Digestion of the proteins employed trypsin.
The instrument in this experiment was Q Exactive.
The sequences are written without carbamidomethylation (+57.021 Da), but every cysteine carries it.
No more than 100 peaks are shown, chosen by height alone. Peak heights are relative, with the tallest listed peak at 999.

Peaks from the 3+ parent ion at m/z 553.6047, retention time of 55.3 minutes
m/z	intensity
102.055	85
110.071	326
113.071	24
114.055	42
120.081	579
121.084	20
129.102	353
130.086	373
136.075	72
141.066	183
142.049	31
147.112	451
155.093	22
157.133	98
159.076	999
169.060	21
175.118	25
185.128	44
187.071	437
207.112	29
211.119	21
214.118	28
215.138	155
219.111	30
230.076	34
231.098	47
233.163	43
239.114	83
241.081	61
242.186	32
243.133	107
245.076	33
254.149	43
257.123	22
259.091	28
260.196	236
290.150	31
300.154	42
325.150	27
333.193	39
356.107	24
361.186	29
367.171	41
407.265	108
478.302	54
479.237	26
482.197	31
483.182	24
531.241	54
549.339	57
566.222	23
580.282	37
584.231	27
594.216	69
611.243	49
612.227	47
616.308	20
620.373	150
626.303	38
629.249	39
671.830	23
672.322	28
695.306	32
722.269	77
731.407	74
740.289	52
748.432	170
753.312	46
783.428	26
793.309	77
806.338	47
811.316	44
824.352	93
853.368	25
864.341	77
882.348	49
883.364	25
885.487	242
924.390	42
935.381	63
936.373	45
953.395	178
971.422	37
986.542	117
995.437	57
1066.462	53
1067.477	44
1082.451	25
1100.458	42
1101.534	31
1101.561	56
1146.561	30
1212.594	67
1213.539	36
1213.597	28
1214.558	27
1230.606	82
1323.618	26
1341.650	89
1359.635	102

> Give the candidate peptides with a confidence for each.
DALEEDTHQAAAFLK
Assignment confidence: 99%

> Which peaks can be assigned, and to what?
159.076 = a2; 120.081 = imm(F); 147.112 = y1; 187.071 = b2; 130.086 = y1-NH3; 129.102 = y1-H2O; 110.071 = imm(H); 885.487 = y8; 260.196 = y2; 748.432 = y7; 215.138 = int. LE-CO; 620.373 = y6; 986.542 = y9; 407.265 = y3; 243.133 = int. LE; 1359.635 = y12; 157.133 = int. AL-CO; 1341.650 = y12-H2O; 102.055 = imm(E); 239.114 = int. TH; 1230.606 = y11; 731.407 = y7-NH3; 1212.594 = y11-H2O; 241.081 = int. EE-H2O; 549.339 = y5; 1101.561 = y10; 478.302 = y4; 231.098 = int. EE-CO; 185.128 = int. AL; 300.154 = b3; 367.171 = int. THQ; 245.076 = int. ED; 242.186 = y2-H2O; 290.150 = int. AAF; 482.197 = int. DTHQ; 219.111 = int. AF; 361.186 = int. AAAF; 259.091 = int. EE; 214.118 = int. AAA; 1213.597 = y11-H2O 13C; 483.182 = int. EDTH; 211.119 = int. TH-CO; 169.060 = b2-H2O; 121.084 = imm(F) 13C

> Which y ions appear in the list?
y1, y2, y3, y4, y5, y6, y7, y8, y9, y10, y11 and y12.